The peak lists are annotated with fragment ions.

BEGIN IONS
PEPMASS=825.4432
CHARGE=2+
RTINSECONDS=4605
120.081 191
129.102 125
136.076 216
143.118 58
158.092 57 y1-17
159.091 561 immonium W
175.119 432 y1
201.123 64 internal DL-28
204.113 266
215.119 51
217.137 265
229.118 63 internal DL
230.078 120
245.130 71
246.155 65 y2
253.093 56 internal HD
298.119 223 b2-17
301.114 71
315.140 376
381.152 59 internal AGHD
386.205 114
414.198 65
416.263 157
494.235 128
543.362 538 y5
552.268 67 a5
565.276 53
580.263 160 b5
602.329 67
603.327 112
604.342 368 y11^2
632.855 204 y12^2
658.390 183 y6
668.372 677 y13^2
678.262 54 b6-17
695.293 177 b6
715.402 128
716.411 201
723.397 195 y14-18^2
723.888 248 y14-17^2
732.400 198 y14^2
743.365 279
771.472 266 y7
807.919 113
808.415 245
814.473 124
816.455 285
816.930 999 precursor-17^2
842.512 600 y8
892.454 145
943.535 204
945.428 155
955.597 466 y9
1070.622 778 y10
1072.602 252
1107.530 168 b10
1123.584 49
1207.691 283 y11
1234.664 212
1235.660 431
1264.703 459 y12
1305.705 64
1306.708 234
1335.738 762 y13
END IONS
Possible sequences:
1. WQAGHDLALDALIAR | near certain
PTMs: none | Molecular formula: C74H116N22O21 | Theoretical neutral mass: 1648.8685 Da | Cleavages seen: 12 of 14 | Protein: Aminopeptidase N (Pden_4053, A1B9C5) | Protein positions: 545-559 | Organism: Paracoccus denitrificans | Measured neutral mass: 1648.872 Da | Order not fixed by the main ion series: A11-I13
Further peaks fit a co-eluting peptide: GGDIAYQQVLADAGLR (2+), giving 230.078 b3, 414.198 b5, 416.263 y4, 602.329 y6, 814.473 y8

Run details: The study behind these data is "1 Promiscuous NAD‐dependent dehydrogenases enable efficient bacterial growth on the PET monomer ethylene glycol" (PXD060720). Sample origin: Paracoccus denitrificans SD1. The peptides come from proteins digested with trypsin. Spectra were acquired by HCD fragmentation; the instrument was Orbitrap Exploris 480.